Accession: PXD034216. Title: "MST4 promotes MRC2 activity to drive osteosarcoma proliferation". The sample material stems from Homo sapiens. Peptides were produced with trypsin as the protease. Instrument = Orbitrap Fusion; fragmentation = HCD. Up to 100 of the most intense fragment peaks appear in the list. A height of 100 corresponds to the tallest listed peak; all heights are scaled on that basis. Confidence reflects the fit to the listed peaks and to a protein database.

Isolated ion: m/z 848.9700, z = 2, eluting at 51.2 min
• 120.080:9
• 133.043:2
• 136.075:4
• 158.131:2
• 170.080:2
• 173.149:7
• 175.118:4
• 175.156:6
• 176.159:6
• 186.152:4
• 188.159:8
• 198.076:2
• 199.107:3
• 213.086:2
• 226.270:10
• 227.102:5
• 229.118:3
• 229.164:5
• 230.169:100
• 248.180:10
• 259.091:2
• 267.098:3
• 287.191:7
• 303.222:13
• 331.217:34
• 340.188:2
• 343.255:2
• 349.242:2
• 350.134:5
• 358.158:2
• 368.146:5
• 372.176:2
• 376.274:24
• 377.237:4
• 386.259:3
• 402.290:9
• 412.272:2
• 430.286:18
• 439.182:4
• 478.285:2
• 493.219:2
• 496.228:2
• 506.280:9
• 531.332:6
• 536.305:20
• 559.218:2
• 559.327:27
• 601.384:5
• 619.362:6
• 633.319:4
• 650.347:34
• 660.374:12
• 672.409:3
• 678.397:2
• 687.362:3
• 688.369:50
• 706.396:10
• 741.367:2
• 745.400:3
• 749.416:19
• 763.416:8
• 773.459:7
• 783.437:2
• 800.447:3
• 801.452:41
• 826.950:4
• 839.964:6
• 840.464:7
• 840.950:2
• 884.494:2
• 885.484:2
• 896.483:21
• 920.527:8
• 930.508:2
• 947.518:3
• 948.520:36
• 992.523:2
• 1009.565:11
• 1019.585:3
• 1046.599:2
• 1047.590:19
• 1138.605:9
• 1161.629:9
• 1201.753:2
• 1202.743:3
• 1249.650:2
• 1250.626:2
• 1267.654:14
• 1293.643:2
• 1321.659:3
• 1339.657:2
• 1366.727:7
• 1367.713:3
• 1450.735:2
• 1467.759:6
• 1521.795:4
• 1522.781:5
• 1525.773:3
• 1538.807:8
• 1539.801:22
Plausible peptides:
- [+229.1629]-TVEELFVNC[+57.0215]K[+229.1629], 99%
Molecular formula: C70[13C]8H127N15[15N]2O22S; Theoretical neutral mass: 1695.9271 Da; Precursor mass error: -1.0 ppm; Backbone bonds with an ion: 9 of 9; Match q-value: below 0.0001; Protein: Activating signal cointegrator 1 complex subunit 3 (ASCC3, Q8N3C0); Position in protein: 1630-1639; Residues whose order the peaks leave open: none
Assigned peaks:
| m/z | ion |
|---|---|
| 120.080 | immonium F |
| 133.043 | immonium C(cam) |
| 229.118 | VE internal |
| 230.169 | cleaved tag |
| 259.091 | EE internal |
| 303.222 | a1 |
| 331.217 | b1 |
| 358.158 | VEE internal |
| 372.176 | EEL internal |
| 376.274 | y1 |
| 402.290 | a2 |
| 412.272 | b2-H2O |
| 430.286 | b2 |
| 531.332 | a3 |
| 536.305 | y2 |
| 559.327 | b3 |
| 633.319 | y3-NH3 |
| 650.347 | y3 |
| 660.374 | a4 |
| 688.369 | b4 |
| 749.416 | y4 |
| 773.459 | a5 |
| 783.437 | b5-H2O |
| 801.452 | b5 |
| 839.964 | precursor-H2O^2 |
| 840.464 | precursor-H2O^2 isotope |
| 896.483 | y5 |
| 920.527 | a6 |
| 930.508 | b6-H2O |
| 948.520 | b6 |
| 1009.565 | y6 |
| 1047.590 | b7 |
| 1138.605 | y7 |
| 1161.629 | b8 |
| 1249.650 | y8-H2O |
| 1250.626 | y8-NH3 |
| 1267.654 | y8 |
| 1321.659 | b9 |
| 1366.727 | y9 |